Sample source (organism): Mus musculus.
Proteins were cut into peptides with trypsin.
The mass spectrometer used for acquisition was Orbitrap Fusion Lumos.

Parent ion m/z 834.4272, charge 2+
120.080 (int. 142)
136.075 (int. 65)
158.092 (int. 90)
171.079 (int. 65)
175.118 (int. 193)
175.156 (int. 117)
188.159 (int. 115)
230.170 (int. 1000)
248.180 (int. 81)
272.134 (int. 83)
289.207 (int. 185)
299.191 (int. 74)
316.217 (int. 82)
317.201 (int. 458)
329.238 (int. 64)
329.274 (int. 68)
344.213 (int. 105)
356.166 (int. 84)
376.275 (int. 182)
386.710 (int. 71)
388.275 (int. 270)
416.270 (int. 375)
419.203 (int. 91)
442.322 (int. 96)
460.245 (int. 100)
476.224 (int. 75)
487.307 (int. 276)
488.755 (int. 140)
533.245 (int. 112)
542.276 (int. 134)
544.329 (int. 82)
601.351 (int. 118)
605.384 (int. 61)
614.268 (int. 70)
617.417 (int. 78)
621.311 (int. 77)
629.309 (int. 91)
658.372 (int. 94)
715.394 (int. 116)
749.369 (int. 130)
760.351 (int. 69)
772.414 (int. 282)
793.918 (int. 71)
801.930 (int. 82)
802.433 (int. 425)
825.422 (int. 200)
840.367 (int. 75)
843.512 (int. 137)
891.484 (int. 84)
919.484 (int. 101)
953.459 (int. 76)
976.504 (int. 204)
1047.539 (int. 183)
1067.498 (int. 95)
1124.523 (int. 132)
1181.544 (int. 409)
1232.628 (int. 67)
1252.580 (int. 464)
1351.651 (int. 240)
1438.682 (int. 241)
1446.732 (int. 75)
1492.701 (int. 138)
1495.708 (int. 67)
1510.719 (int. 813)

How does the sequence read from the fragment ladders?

The 2+ precursor at m/z 834.4272 corresponds to a neutral mass of 1666.840 Da.

With water plus a proton (19.018) as the starting point, the y ladder from the C-terminus reads:
y1 175.118: +156.100 = R
y? 621.311: +446.193 = an unresolved gap
y? 749.369: +128.058 = a gap, perhaps Q, or A + G
y? 953.459: +204.090 = a gap, perhaps F + G
y? 1067.498: +114.039 = tentatively N, or G + G
y? 1124.523: +57.025 = G
y? 1181.544: +57.021 = G
y? 1252.580: +71.036 = A
y? 1351.651: +99.071 = V
End of the y ladder to MH+: 316.20 = S with the terminal +229.16

b series, reading in from the N-terminus, initial value a proton (1.007):
b1 317.201: +316.194 = S with the terminal +229.16
b2 416.270: +99.069 = V
b3 487.307: +71.037 = A
b4 544.329: +57.022 = G
b5 601.351: +57.022 = G
b6 658.372: +57.021 = G
b7 715.394: +57.022 = G
b8 772.414: +57.020 = G
b9 919.484: +147.070 = F
b10 976.504: +57.020 = G
b11 1047.539: +71.035 = A
b? 1232.628: +185.089 = a gap, perhaps A + N, or G + Q

Joining the ladders at b 1232.628 and y 175.118: 261.11 = a gap, perhaps F + N

Putting the steps together: (+229.16)-SVAGGGGGFGA<gap 185.089><gap 261.11>R. This is not a full sequence.

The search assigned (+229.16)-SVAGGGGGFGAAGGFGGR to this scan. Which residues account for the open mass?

185.089 Da is AGG, whose residues add up to 185.080.
261.11 Da is FGG, whose residues add up to 261.111.
The peptide's calculated mass is 1666.838 Da.

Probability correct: 99%
Matched peaks: {"230.170": "tag ion", "1252.580": "y16", "317.201": "b1", "1181.544": "y15", "416.270": "b2", "772.414": "b8", "487.307": "b3", "388.275": "a2", "1351.651": "y17", "976.504": "b10", "825.422": "precursor-H2O^2", "175.118": "y1", "289.207": "a1", "1047.539": "b11", "120.080": "imm F", "1124.523": "y14", "749.369": "y9", "601.351": "b5", "715.394": "b7", "533.245": "y6-NH3", "919.484": "b9", "1067.498": "y13", "658.372": "b6", "419.203": "y4-NH3", "158.092": "y1-NH3", "891.484": "a9", "272.134": "y3-NH3", "544.329": "b4", "621.311": "y7", "953.459": "y11", "476.224": "y5-NH3", "1232.628": "b14"}